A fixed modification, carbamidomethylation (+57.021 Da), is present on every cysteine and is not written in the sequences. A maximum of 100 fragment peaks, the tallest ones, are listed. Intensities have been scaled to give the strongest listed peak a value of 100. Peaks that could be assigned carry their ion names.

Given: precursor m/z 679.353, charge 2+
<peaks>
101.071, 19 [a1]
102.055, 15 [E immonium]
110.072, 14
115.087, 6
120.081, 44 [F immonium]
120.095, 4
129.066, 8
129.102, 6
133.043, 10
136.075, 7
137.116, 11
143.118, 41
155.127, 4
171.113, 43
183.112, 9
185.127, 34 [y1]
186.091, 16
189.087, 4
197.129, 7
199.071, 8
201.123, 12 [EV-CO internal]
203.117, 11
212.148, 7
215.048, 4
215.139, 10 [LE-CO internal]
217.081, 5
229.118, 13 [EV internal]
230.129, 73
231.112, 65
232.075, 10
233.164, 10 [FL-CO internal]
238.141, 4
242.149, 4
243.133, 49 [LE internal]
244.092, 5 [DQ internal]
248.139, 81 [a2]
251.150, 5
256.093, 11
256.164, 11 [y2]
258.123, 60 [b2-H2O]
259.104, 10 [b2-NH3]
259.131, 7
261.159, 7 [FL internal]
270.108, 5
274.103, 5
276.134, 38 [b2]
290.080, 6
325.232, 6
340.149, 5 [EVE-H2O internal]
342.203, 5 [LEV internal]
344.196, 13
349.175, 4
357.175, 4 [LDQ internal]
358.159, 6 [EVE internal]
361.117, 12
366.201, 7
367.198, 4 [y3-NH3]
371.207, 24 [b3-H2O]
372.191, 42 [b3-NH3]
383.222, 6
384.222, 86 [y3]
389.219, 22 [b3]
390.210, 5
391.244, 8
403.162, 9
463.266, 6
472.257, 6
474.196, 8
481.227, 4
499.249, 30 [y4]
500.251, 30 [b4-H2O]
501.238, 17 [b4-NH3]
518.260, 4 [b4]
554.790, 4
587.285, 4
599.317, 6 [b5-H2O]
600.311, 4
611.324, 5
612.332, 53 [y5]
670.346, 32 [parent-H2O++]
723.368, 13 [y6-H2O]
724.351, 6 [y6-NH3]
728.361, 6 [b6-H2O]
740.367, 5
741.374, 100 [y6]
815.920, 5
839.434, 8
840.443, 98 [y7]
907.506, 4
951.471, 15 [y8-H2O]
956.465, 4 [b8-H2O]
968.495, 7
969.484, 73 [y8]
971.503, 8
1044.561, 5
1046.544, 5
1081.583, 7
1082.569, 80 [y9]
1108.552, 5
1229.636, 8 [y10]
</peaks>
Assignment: QFLEVELDQAR(+10.01) - 0.99
Modifications: a heavy SILAC label on R11 | Explained intensity: 67% | Bond coverage: 10 of 10 | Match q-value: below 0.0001

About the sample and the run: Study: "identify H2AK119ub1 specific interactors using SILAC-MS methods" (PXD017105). The sample was obtained from Homo sapiens. The sample: strain: HEK293T; material: nuclear extract pull-down; extract: mononucleosome pull-down, in-gel digest; bait: H2AK119ub1 mononucleosome and unmodified H2A mononucleosome mixed. Digest: trypsin. Instrument and fragmentation method: Q Exactive, HCD.